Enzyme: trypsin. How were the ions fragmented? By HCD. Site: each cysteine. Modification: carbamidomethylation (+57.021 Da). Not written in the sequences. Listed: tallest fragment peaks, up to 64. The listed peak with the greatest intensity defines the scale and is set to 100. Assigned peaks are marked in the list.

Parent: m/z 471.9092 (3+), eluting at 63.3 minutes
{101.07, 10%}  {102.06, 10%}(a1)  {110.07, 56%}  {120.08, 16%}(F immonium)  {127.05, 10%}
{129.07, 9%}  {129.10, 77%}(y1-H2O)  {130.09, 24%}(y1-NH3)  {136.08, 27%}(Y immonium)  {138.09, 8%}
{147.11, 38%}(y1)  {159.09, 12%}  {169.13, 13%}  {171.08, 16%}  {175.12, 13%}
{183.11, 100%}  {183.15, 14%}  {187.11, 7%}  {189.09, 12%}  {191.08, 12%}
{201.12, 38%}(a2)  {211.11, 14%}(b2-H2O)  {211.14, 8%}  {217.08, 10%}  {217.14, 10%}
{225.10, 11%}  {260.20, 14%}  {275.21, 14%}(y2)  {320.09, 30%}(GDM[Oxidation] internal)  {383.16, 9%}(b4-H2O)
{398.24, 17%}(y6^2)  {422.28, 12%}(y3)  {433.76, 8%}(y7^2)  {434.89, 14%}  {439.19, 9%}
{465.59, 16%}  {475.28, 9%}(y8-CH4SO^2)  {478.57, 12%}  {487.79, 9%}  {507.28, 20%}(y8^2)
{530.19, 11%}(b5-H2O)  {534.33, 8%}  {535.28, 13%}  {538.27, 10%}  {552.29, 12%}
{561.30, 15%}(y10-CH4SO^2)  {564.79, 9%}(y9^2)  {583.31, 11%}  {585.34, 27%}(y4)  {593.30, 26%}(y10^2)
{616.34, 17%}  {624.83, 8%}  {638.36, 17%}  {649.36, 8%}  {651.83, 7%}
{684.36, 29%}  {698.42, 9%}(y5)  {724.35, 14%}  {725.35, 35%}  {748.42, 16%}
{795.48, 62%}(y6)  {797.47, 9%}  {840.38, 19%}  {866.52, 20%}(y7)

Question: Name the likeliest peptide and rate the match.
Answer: EVGDM[Oxidation]APIYFKK - 0.99